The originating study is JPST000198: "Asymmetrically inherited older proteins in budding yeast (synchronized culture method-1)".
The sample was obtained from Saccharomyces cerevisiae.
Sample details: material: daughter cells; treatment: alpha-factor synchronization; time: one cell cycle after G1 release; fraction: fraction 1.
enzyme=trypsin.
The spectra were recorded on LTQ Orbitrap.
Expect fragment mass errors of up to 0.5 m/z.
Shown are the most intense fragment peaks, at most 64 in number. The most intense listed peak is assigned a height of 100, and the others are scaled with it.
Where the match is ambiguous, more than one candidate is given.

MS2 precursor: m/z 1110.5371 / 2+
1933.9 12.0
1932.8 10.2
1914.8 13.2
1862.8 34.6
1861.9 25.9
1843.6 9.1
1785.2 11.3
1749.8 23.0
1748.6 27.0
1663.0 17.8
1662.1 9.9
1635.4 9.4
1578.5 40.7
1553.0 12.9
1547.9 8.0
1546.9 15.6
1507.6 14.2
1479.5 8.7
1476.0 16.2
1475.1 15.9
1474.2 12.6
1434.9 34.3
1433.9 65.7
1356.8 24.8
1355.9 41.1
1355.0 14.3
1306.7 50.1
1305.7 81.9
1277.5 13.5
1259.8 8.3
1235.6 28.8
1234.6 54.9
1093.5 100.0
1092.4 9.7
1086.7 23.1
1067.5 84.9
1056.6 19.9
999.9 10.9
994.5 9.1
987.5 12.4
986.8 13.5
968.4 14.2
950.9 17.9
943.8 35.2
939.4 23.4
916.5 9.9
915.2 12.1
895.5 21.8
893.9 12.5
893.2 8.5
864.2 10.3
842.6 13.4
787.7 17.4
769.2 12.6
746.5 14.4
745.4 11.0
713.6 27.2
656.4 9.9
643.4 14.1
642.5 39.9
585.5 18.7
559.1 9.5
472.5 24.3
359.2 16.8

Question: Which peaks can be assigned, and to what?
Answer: 359.2: y3 | 472.5: y4 | 559.1: b6 | 585.5: y5 | 642.5: y6 | 643.4: y6 iso1 | 656.4: b7-H2O | 713.6: y7 | 769.2: b8-H2O | 787.7: b8 | 842.6: y8 | 895.5: y17 2+ | 915.2: b9 | 943.8: y9 | 968.4: b10-H2O | 986.8: y19-H2O 2+ or b10 | 1086.7: y10-NH3 | 1234.6: y11 | 1235.6: y11 iso1 | 1277.5: b12 | 1305.7: y12 | 1306.7: y12 iso1 | 1433.9: y13 | 1434.9: y13 iso1 | 1507.6: b14 | 1546.9: y14 | 1547.9: y14 iso1 | 1578.5: b15 | 1662.1: y15 | 1748.6: b17 | 1749.8: b17 iso1 | 1861.9: b18 | 1862.8: b18 iso1 | 1914.8: b19-H2O | 1932.8: b19 | 1933.9: b19 iso1

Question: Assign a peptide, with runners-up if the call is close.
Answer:
1. DDLSGADIQAMC[Carbamidomethyl]TEAGLLALR (99%)

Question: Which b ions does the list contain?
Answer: b6, b8, b9, b12, b14, b15, b17, b18 and b19.